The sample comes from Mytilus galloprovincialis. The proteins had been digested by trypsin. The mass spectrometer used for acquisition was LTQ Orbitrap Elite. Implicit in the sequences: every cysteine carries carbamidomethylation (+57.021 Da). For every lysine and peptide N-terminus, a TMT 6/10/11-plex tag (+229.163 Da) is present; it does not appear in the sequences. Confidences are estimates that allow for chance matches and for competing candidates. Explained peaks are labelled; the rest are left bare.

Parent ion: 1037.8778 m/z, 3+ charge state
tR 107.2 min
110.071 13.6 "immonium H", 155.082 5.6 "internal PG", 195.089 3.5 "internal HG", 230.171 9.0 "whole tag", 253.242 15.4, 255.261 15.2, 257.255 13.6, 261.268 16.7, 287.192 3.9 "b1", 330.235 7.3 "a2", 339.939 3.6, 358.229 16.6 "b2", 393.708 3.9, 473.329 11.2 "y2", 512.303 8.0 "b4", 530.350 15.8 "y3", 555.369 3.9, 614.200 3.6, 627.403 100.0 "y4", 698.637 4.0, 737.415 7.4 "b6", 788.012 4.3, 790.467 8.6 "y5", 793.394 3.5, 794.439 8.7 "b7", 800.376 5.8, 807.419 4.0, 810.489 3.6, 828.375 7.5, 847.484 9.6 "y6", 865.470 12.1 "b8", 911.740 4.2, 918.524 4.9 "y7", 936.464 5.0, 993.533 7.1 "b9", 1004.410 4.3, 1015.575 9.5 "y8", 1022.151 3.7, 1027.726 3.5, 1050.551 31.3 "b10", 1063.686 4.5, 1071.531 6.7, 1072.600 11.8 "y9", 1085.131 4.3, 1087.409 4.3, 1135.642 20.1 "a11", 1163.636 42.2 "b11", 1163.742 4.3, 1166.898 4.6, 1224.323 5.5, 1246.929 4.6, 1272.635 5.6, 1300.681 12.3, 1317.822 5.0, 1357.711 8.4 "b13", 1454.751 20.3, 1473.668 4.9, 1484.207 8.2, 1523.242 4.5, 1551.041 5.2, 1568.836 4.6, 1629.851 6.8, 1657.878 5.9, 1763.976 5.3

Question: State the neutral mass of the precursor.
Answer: Neutral mass = 3 × (m/z − 1.00728) = 3110.612 Da.

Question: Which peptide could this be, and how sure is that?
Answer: GAPGPQGAQGLHGATGAPGPMGPAGYPGPK, near certain, 99%